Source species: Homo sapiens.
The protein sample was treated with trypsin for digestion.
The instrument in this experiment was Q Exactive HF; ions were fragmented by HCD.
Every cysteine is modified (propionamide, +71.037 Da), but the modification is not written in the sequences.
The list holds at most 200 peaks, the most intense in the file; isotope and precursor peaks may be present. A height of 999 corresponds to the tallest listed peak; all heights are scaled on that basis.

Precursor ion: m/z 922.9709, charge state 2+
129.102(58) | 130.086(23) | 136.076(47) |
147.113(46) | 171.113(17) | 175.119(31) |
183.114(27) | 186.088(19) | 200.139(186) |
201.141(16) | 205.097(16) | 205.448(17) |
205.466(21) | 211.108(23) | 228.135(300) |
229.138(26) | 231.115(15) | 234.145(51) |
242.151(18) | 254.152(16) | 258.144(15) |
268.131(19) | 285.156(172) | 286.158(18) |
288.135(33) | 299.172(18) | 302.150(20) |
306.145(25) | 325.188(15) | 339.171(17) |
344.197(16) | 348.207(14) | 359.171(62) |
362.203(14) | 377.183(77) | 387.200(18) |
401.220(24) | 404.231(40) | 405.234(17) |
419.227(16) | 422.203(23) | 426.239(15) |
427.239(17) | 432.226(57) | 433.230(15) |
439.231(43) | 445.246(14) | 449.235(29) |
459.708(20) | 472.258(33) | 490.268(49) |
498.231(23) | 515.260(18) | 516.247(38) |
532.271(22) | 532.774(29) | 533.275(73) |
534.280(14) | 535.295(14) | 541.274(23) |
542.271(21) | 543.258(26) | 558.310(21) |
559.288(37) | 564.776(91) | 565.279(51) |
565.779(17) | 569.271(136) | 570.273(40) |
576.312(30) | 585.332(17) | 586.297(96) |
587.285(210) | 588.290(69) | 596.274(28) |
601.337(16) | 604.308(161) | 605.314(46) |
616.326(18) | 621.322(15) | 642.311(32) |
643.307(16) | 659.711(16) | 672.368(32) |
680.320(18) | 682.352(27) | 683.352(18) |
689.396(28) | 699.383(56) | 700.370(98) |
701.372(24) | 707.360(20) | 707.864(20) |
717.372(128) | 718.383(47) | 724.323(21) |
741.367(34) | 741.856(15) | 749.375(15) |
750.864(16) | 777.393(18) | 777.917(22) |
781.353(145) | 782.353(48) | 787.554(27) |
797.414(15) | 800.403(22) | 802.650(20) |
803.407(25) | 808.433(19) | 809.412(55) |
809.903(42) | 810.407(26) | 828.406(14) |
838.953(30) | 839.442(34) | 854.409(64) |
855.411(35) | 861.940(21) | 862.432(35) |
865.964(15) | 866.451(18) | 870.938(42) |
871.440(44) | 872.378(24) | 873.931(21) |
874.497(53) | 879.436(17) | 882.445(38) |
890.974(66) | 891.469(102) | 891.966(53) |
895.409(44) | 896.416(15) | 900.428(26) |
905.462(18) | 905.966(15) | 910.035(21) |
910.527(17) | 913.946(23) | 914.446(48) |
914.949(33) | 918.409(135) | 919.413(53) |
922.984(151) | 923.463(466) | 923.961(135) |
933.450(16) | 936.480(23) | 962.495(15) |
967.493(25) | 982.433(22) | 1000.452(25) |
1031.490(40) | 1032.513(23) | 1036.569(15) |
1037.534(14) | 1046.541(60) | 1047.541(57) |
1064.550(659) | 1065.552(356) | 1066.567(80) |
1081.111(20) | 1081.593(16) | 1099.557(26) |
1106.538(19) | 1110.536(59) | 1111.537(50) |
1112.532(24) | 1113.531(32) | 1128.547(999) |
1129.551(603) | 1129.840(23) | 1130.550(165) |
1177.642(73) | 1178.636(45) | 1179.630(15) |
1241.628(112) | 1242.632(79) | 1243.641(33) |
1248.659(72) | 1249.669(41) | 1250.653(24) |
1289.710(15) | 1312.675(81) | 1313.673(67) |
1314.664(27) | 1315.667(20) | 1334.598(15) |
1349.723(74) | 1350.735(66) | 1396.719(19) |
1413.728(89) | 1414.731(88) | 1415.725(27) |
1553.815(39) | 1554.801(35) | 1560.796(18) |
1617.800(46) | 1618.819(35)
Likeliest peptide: NLGFTAIPLHGQM[Oxidation]SQSK
P(correct): 99%
Monoisotopic mass: 1843.9251 Da; Matched intensity: 66%; Cleavages seen: 15 of 16; From protein: Probable ATP-dependent RNA helicase DDX47 (DDX47, Q9H0S4); Precursor neutral mass: 1843.927 Da; Order not shown by the fragments: N1-L2
Fragment matches:
* 129.102 = y1-H2O
* 130.086 = y1-NH3
* 147.113 = y1
* 171.113 = LG internal
* 186.088 = GQ internal
* 200.139 = a2
* 201.141 = a2+i
* 205.097 = GF internal
* 211.108 = b2-NH3
* 228.135 = b2
* 229.138 = b2+i
* 234.145 = y2
* 268.131 = b3-NH3
* 285.156 = b3
* 286.158 = b3+i
* 288.135 = GFT-H2O internal
* 306.145 = GFT internal
* 344.197 = y3-H2O
* 362.203 = y3
* 377.183 = GFTA internal
* 404.231 = a4
* 405.234 = a4+i
* 419.227 = LGFT internal
* 432.226 = b4
* 433.230 = b4+i
* 449.235 = y4
* 459.708 = y8^2
* 515.260 = b5-H2O
* 516.247 = y9^2
* 532.271 = y5-CH4SO
* 532.774 = y10-CH4SO^2
* 533.275 = b5
* 534.280 = b5+i
* 564.776 = y10^2
* 565.279 = y10^2+i
* 565.779 = y10^2+2i
* 576.312 = a6
* 586.297 = b6-H2O
* 587.285 = b6-NH3
* 588.290 = b6-NH3+i
* 596.274 = y5
* 604.308 = b6
* 605.314 = b6+i
* 616.326 = b12-H2O^2
* 621.322 = y11^2
* 680.320 = PLHGQM[Oxidation] internal
* 699.383 = b7-H2O
* 700.370 = b7-NH3
* 701.372 = b7-NH3+i
* 707.360 = y13^2
* 707.864 = y13^2+i
* 724.323 = y6
* 781.353 = y7
* 782.353 = y7+i
* 797.414 = b8-NH3
* 800.403 = y15-H2O^2
* 809.412 = y15^2
* 854.409 = y8-CH4SO
* 855.411 = y8-CH4SO+i
* 890.974 = prec-CH4SO^2
* 891.469 = prec-CH4SO^2+i
* 891.966 = prec-CH4SO^2+2i
* 914.446 = prec-NH3^2
* 914.949 = prec-NH3^2+i
* 918.409 = y8
* 919.413 = y8+i
* 967.493 = y9-CH4SO
* 1031.490 = y9
* 1064.550 = y10-CH4SO
* 1065.552 = y10-CH4SO+i
* 1110.536 = y10-H2O
* 1111.537 = y10-H2O+i
* 1112.532 = y10-H2O+2i
* 1113.531 = y10-H2O+3i
* 1128.547 = y10
* 1129.551 = y10+i
* 1130.550 = y10+2i
* 1241.628 = y11
* 1242.632 = y11+i
* 1243.641 = y11+2i
* 1312.675 = y12
* 1313.673 = y12+i
* 1349.723 = y13-CH4SO
* 1350.735 = y13-CH4SO+i
* 1396.719 = b13
* 1413.728 = y13
* 1414.731 = y13+i
* 1415.725 = y13+2i
* 1553.815 = y15-CH4SO
* 1560.796 = y14
* 1617.800 = y15